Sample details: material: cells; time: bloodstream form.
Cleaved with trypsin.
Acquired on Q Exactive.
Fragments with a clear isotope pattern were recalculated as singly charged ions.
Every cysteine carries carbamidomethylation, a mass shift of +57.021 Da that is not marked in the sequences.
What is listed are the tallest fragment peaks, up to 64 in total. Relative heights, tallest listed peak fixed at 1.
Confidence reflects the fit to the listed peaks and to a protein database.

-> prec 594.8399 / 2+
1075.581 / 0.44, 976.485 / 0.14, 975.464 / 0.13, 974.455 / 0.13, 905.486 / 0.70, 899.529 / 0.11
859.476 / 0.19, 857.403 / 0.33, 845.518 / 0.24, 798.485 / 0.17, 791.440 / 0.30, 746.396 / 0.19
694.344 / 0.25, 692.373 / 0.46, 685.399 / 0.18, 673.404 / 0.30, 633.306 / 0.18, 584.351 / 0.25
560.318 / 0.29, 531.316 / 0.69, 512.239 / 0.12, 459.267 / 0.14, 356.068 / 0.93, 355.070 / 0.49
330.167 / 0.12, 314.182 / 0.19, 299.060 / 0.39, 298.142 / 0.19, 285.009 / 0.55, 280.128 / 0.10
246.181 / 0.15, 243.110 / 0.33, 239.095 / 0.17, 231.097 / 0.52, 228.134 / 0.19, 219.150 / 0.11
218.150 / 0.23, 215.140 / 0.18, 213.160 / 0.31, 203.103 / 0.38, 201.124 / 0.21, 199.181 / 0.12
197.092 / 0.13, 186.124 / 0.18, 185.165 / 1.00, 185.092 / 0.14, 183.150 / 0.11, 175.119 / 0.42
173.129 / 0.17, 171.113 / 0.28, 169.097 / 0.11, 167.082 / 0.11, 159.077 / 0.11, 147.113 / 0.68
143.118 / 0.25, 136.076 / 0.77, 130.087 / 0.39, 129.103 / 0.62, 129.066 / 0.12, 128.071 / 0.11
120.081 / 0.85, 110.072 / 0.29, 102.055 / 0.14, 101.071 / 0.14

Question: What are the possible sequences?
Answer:
#1 IGINVNNAFVK (99%)

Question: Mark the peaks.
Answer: {"Imm-F": 120.081, "y1-H2O": 129.103, "y1-NH3": 130.087, "a2": 143.118, "y1": 147.113, "b2": 171.113, "y2": 246.181, "y6": 692.373, "y7": 791.440, "y8": 905.486, "y10": 1075.581}

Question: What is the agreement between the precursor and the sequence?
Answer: Theoretical m/z 594.8404; mass error -0.8 ppm.